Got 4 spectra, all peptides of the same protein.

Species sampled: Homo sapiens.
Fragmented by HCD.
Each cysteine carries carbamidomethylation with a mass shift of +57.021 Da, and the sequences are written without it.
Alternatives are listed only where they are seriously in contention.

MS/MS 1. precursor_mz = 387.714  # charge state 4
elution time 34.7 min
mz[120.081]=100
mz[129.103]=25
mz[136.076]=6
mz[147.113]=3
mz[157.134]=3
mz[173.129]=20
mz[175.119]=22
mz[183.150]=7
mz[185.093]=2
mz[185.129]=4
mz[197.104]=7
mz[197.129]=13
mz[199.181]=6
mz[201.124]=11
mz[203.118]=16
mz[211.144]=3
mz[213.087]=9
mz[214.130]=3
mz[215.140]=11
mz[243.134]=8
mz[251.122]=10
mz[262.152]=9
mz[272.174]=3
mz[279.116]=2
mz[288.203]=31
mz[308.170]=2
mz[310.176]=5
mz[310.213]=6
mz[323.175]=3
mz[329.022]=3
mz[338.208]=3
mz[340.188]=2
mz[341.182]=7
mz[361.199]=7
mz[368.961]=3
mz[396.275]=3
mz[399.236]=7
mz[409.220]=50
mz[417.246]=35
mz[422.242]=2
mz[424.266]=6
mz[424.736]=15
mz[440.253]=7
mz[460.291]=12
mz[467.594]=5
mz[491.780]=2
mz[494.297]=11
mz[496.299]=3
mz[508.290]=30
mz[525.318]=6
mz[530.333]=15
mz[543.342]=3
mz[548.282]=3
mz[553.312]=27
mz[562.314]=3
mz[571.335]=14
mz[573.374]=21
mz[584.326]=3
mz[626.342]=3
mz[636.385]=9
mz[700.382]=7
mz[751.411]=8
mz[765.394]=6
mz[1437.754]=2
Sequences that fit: {"FGRPLEPDKVFSR": "99%"}
Peaks accounted for:
  120.081 imm(F)
  175.119 y_1
  183.150 int. PL-CO
  185.093 int. PD-CO
  211.144 int. PL
  213.087 int. PD
  214.130 int. GR
  215.140 int. LE-CO
  243.134 int. LE
  262.152 y_2
  340.188 int. PLE
  341.182 int. PDK
  361.199 b_3
  409.220 y_3
  424.266 int. GRPL
  424.736 y_7++
  440.253 int. PDKV
  467.594 y_12+++
  508.290 y_4
  543.342 a_5
  571.335 b_5
  636.385 y_5
  700.382 b_6
  751.411 y_6

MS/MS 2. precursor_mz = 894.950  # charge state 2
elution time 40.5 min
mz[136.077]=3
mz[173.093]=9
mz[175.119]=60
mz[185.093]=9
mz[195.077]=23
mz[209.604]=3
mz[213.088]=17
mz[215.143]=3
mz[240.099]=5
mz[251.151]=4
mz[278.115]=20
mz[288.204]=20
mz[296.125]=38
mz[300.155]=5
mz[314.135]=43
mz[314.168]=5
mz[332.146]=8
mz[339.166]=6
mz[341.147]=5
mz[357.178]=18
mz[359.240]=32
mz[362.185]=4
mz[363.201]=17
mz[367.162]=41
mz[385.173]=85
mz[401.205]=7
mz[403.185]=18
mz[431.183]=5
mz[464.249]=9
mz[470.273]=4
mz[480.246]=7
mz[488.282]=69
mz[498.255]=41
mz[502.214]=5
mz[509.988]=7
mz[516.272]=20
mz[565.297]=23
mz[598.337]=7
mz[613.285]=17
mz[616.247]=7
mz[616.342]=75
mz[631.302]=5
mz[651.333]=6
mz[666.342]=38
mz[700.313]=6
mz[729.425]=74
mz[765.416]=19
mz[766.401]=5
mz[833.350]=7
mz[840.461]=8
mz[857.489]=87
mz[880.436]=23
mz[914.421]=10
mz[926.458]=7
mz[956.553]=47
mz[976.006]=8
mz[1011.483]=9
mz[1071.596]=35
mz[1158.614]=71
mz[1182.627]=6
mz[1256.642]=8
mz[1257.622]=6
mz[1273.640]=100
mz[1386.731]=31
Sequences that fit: {"Q(+0.98)TTALDSDVQLQEAIR": "99%"}
Peaks accounted for:
  173.093 int. TA
  175.119 y_1
  213.088 b_2-H2O
  288.204 y_2
  300.155 int. ALD
  314.135 b_3-H2O
  332.146 b_3
  359.240 y_3
  385.173 b_4-H2O
  401.205 int. TALD
  403.185 b_4
  470.273 y_4-H2O
  488.282 y_4
  498.255 b_5-H2O
  516.272 b_5
  598.337 y_5-H2O
  613.285 b_6-H2O
  616.342 y_5
  631.302 b_6
  700.313 b_7-H2O
  729.425 y_6
  833.350 b_8
  840.461 y_7-NH3
  857.489 y_7
  914.421 b_9-H2O
  956.553 y_8
  1071.596 y_9
  1158.614 y_10
  1273.640 y_11
  1386.731 y_12

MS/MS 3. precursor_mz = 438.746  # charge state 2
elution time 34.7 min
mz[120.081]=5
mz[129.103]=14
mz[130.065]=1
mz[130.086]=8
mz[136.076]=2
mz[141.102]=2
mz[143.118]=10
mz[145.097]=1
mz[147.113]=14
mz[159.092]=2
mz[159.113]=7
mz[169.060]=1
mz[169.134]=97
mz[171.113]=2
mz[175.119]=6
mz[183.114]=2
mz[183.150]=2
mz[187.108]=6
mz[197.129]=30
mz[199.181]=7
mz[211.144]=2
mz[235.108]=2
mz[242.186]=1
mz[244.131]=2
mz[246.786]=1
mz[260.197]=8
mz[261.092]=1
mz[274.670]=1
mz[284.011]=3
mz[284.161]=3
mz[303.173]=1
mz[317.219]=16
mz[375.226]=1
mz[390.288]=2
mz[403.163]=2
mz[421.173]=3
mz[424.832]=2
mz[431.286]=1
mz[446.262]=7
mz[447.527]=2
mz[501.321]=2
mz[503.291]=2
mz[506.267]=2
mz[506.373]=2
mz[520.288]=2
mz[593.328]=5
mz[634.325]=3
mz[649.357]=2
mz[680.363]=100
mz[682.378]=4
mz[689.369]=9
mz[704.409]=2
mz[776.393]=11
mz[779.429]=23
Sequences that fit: {"PVSFEGLK": "99%"}
Peaks accounted for:
  120.081 imm(F)
  129.103 y_1-H2O
  130.086 y_1-NH3
  143.118 int. GL-CO
  147.113 y_1
  159.113 int. VS-CO
  169.134 a_2
  171.113 int. GL
  187.108 int. VS
  197.129 b_2
  235.108 int. SF
  242.186 y_2-H2O
  260.197 y_2
  284.161 b_3
  317.219 y_3
  421.173 int. SFEG
  446.262 y_4
  593.328 y_5
  680.363 y_6
  779.429 y_7

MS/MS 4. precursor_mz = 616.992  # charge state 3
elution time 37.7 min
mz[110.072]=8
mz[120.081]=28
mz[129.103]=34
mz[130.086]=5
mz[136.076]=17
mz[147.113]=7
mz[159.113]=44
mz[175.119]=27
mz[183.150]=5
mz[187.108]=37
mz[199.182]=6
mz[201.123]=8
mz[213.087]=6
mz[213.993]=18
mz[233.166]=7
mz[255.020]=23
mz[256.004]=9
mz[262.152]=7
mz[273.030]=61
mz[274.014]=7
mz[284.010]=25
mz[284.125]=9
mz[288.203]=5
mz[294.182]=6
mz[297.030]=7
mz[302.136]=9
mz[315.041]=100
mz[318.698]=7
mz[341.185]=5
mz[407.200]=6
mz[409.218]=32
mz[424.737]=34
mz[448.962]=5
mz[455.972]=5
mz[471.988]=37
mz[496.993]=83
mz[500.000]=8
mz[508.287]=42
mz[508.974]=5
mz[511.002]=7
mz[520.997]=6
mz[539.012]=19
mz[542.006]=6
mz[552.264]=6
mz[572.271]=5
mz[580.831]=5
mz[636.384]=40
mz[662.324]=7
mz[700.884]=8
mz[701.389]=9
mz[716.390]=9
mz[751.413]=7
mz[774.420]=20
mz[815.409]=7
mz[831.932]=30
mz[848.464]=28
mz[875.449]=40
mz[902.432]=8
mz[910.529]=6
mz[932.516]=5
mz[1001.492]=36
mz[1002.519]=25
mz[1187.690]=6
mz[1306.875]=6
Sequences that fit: {"VSDFGRPLEPDKVFSR": "99%"}
Peaks accounted for:
  120.081 imm(F)
  159.113 a_2
  175.119 y_1
  187.108 b_2
  213.087 int. PD
  262.152 y_2
  284.125 b_3-H2O
  302.136 b_3
  318.698 y_5++
  341.185 int. PDK
  409.218 y_3
  424.737 y_7++
  508.287 y_4
  552.264 int. PLEPD
  636.384 y_5
  662.324 b_6
  700.884 y_12++
  701.389 y_12++ iso1
  751.413 y_6
  774.420 y_13++
  831.932 y_14++
  848.464 y_7
  875.449 y_15++
  1001.492 b_9

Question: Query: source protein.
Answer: Melanocortin-2 receptor accessory protein 2 (MRAP2, Q96G30).

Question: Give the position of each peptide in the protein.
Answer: PVSFEGLK (32-39), VSDFGRPLEPDKVFSR (91-106), FGRPLEPDKVFSR (94-106), QTTALDSDVQLQEAIR (134-149).

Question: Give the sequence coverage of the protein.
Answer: The sequence coverage is 40 of 205 residues, equal to 20%.